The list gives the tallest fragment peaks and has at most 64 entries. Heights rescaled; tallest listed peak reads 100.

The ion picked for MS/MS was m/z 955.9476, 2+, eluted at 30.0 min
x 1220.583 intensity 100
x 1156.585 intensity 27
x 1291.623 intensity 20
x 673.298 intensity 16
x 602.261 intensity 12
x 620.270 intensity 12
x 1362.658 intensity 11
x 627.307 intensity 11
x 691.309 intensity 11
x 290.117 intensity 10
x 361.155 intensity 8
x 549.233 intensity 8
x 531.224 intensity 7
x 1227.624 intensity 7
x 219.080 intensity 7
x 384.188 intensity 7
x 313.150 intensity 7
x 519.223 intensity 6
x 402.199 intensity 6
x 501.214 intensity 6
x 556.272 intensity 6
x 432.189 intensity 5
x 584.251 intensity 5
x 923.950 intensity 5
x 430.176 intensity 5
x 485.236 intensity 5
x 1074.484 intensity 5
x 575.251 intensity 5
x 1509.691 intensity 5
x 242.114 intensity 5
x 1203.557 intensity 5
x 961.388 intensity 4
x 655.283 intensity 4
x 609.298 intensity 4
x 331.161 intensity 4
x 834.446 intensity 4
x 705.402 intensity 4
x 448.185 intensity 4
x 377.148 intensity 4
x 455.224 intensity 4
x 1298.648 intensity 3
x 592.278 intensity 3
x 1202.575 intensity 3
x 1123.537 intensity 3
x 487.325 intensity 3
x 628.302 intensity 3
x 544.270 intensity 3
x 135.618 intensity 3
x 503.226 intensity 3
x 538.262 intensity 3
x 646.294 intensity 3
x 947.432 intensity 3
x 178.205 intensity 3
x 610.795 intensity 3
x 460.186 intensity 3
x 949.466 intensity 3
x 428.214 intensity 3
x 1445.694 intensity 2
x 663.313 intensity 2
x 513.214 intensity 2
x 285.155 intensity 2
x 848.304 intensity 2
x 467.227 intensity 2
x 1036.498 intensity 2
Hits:
1. ATSAAM[Oxidation]AAPSSDEAM[Oxidation]NLIK, high, 99%
Modifications: oxidation on M6 and oxidation on M15
Formula: C77H131N21O31S2
Share of listed intensity explained: 80%
Neutral mass: 1909.881 Da
Annotation:
x 1220.583 intensity 100 id y11
x 1156.585 intensity 27 id y11-CH4SO
x 1291.623 intensity 20 id y12
x 673.298 intensity 16 id b8-H2O
x 602.261 intensity 12 id b7-H2O
x 620.270 intensity 12 id b7
x 1362.658 intensity 11 id y13
x 627.307 intensity 11 id b8-CH4SO
x 691.309 intensity 11 id b8
x 290.117 intensity 10 id internal AAM[Oxidation]
x 361.155 intensity 8 id internal AAM[Oxidation]A
x 549.233 intensity 8 id b6
x 531.224 intensity 7 id b6-H2O
x 1227.624 intensity 7 id y12-CH4SO
x 219.080 intensity 7 id internal AM[Oxidation]
x 384.188 intensity 7 id b5-H2O
x 313.150 intensity 7 id b4-H2O
x 519.223 intensity 6 id n/a
x 402.199 intensity 6 id b5
x 501.214 intensity 6 id n/a
x 556.272 intensity 6 id b7-CH4SO
x 432.189 intensity 5 id n/a
x 584.251 intensity 5 id n/a
x 923.950 intensity 5 id precursor-CH4SO²⁺
x 430.176 intensity 5 id n/a
x 485.236 intensity 5 id b6-CH4SO
x 1074.484 intensity 5 id n/a
x 575.251 intensity 5 id n/a
x 1509.691 intensity 5 id y14
x 242.114 intensity 5 id b3-H2O
x 1203.557 intensity 5 id y11-NH3
x 961.388 intensity 4 id n/a
x 655.283 intensity 4 id n/a
x 609.298 intensity 4 id n/a
x 331.161 intensity 4 id b4
x 834.446 intensity 4 id y7
x 705.402 intensity 4 id y6
x 448.185 intensity 4 id n/a
x 377.148 intensity 4 id internal SAAM[Oxidation]
x 455.224 intensity 4 id n/a
x 1298.648 intensity 3 id y13-CH4SO
x 592.278 intensity 3 id a7
x 1202.575 intensity 3 id y11-H2O
x 1123.537 intensity 3 id y10
x 487.325 intensity 3 id y4
x 628.302 intensity 3 id b8-CH4SO+i
x 544.270 intensity 3 id n/a
x 135.618 intensity 3 id n/a
x 503.226 intensity 3 id n/a
x 538.262 intensity 3 id n/a
x 646.294 intensity 3 id n/a
x 947.432 intensity 3 id precursor-NH3²⁺
x 178.205 intensity 3 id n/a
x 610.795 intensity 3 id y11²⁺
x 460.186 intensity 3 id n/a
x 949.466 intensity 3 id y8
x 428.214 intensity 3 id n/a
x 1445.694 intensity 2 id y14-CH4SO
x 663.313 intensity 2 id a8
x 513.214 intensity 2 id n/a
x 285.155 intensity 2 id n/a
x 848.304 intensity 2 id n/a
x 467.227 intensity 2 id n/a
x 1036.498 intensity 2 id y9

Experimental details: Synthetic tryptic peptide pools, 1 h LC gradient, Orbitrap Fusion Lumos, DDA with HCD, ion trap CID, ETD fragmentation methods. Sample conditions: run type: standard; material: synthetic tryptic peptide pool. The technique used to fragment the peptides was HCD. No biological sample was used; the peptides were synthesised.